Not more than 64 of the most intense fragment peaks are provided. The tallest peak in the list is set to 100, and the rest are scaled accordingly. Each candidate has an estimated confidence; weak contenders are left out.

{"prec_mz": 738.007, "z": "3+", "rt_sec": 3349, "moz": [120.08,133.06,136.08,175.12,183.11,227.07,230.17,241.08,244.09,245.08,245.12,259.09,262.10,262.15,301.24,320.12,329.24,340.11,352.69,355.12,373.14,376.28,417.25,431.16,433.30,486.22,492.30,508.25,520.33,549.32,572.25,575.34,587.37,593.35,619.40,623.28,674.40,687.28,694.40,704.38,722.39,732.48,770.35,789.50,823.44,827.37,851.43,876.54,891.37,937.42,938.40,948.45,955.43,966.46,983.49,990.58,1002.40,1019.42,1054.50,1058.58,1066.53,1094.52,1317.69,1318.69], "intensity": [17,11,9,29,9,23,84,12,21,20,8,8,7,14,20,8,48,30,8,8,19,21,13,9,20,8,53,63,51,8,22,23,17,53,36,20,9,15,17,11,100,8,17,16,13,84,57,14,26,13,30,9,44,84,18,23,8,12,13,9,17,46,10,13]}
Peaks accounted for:
  175.12 y1 +R
  262.15 y2 +S
  572.25 y4 +YM[Oxidation]
  687.28 y5 +D
  891.37 y7 +GF
  1019.42 y8 +Q
  329.24 b1 +[TMT6plex]-V
  492.30 b2 +Y
  593.35 b3 +T
  722.39 b4 +E
  851.43 b5 +E
  966.46 b6 +D
  1094.52 b7 +Q
  245.12 y2-NH3
  508.25 y4-CH4SO
  623.28 y5-CH4SO
  770.35 y6-CH4SO
  827.37 y7-CH4SO
  955.43 y8-CH4SO
  1002.40 y8-NH3
  1054.50 y9-CH4SO
  575.34 b3-H2O
  704.38 b4-H2O
  948.45 b6-H2O
  301.24 a1
  694.40 a4
  823.44 a5
  1066.53 a7
  227.07 internal ED-H2O
  241.08 internal EE-H2O
  244.09 internal DQ
  245.08 internal ED
  259.09 internal EE
  320.12 internal GFD
  355.12 internal EDQ-H2O
  373.14 internal EDQ
  120.08 F immonium
  136.08 Y immonium
  230.17 tag ion
Best match: [TMT6plex]-VYTEEDQVQGFDYM[Oxidation]SR
Probability correct: 99%
Matched intensity: 74%; Bond coverage: 13 of 15; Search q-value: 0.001; Residues whose order the peaks leave open: G10-F11, Y13-M14

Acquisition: Taxonomy: Drosophila melanogaster. Sample conditions: run type: fraction series; strain: w1118; material: thorax (skeletal muscle), male; mixed conditions: age 1 week and 8 weeks; fraction: 7. The sample was digested using trypsin. Instrument used: Orbitrap Fusion. Fragmentation used: HCD.